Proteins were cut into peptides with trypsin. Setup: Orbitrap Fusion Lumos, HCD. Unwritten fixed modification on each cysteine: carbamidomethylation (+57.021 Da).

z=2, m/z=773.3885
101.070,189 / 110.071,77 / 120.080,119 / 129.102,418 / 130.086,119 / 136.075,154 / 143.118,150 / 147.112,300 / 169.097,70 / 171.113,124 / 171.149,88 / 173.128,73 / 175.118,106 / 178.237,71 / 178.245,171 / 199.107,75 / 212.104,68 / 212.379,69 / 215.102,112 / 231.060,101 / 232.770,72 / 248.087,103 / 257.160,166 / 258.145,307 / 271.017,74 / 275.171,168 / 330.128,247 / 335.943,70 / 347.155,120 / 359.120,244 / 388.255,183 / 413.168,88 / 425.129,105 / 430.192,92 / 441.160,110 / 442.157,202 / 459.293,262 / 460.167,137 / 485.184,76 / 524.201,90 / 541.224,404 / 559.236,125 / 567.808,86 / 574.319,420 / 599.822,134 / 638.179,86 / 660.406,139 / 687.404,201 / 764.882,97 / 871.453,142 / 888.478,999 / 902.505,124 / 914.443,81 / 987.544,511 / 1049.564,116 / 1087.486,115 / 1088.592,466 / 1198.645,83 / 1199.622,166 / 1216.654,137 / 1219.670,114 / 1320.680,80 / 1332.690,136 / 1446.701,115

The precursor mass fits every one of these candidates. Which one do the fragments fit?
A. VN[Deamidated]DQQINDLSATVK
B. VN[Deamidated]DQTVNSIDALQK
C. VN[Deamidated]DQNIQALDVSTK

Answer: B

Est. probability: 99%
What each peak is:
  101.070 imm(Q)
  129.102 y1-H2O
  130.086 y1-NH3
  147.112 y1
  215.102 b2
  231.060 N[Deamidated]D internal
  257.160 y2-H2O
  258.145 y2-NH3
  275.171 y2
  330.128 b3
  359.120 N[Deamidated]DQ internal
  388.255 y3
  430.192 NSID internal
  441.160 b4-NH3
  459.293 y4
  460.167 N[Deamidated]DQT internal
  541.224 b5-H2O
  559.236 b5
  574.319 y5
  599.822 y11-H2O++
  687.404 y6
  764.882 prec-NH3++
  871.453 y8-NH3
  888.478 y8
  987.544 y9
  1087.486 b10
  1088.592 y10
  1198.645 y11-H2O
  1199.622 y11-NH3
  1216.654 y11
  1446.701 y13